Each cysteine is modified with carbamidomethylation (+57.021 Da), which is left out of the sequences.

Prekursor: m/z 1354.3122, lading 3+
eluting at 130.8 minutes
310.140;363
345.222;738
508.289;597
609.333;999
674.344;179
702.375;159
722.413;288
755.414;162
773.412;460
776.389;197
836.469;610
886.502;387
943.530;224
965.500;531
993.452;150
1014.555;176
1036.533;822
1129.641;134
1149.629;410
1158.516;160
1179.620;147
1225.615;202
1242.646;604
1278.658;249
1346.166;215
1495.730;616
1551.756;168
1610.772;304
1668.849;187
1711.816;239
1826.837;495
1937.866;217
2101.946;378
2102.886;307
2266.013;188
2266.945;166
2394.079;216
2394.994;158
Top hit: APIQTYVLGANNPETVQYFQDTDGCELAENITYLGR, probability 99%
Mods: only the fixed ones; Error: -0.3 ppm; Intensity explained: 80%; Backbone bonds with an ion: 21 of 35; Neutral mass: 4059.915 Da
Peak labels:
310.140;363 [unknown]
345.222;738 [y3]
508.289;597 [y4]
609.333;999 [y5]
674.344;179 [b6]
702.375;159 [unknown]
722.413;288 [y6]
755.414;162 [b7-H2O]
773.412;460 [b7]
776.389;197 [unknown]
836.469;610 [y7]
886.502;387 [b8]
943.530;224 [b9]
965.500;531 [y8]
993.452;150 [unknown]
1014.555;176 [b10]
1036.533;822 [y9]
1129.641;134 [unknown]
1149.629;410 [y10]
1158.516;160 [unknown]
1179.620;147 [unknown]
1225.615;202 [b12-NH3]
1242.646;604 [b12]
1278.658;249 [y11]
1346.166;215 [unknown]
1495.730;616 [y13]
1551.756;168 [b15-H2O]
1610.772;304 [y14]
1668.849;187 [b16]
1711.816;239 [y15]
1826.837;495 [y16]
1937.866;217 [y17-NH3]
2101.946;378 [y18]
2102.886;307 [unknown]
2266.013;188 [unknown]
2266.945;166 [unknown]
2394.079;216 [unknown]
2394.994;158 [unknown]

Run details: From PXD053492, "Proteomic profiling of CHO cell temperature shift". Sample: Cricetulus griseus. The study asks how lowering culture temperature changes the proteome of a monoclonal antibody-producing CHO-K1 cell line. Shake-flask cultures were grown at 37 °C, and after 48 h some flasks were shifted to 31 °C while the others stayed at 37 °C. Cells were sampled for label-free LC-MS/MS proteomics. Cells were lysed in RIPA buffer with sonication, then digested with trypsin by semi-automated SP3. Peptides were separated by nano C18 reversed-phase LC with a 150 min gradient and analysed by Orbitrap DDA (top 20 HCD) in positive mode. Experimental condition: strain: CHO-K1 (monoclonal antibody producing); material: cells; medium: SFM-II; treatment: temperature shift to 31 °C. Protease for the digest: trypsin. Instrument = Orbitrap Eclipse; fragmentation = HCD.